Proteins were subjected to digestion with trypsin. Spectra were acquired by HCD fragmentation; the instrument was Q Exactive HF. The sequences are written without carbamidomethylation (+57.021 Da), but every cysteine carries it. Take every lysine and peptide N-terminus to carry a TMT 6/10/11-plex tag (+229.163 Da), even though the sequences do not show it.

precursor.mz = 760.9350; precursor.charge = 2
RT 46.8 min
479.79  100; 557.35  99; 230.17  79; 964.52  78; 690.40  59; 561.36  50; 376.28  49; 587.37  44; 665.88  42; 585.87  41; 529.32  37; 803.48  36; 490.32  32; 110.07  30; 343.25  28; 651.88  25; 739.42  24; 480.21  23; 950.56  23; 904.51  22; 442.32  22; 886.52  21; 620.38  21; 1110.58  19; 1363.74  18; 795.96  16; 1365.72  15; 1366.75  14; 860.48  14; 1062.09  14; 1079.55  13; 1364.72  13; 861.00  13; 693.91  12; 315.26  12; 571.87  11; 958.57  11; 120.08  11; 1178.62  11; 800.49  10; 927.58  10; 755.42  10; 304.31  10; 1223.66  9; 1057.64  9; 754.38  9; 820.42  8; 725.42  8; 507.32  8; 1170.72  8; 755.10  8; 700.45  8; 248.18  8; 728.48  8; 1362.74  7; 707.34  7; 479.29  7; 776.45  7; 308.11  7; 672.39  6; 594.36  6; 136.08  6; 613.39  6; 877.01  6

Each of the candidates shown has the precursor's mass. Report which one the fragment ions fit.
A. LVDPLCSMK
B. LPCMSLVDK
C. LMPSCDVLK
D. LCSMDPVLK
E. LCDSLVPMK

Option A.

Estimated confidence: firm
Fragment assignments: 230.17 [intact tag], 315.26 [a(1)], 343.25 [b(1)], 376.28 [y(1)], 442.32 [b(2)], 507.32 [y(2)], 557.35 [b(3)], 594.36 [y(3)], 754.38 [y(4)], 964.52 [y(6)], 1079.55 [y(7)], 1178.62 [y(8)]
Further peaks fit a co-eluting peptide: KQQDVLCFLEANK (3+), giving 490.32 [y(2)], 561.36 [y(3)], 690.40 [y(4)], 803.48 [y(5)], 950.56 [y(6)], 958.57 [b(4)], 1057.64 [b(5)], 1110.58 [y(7)], 1170.72 [b(6)], 1223.66 [y(8)]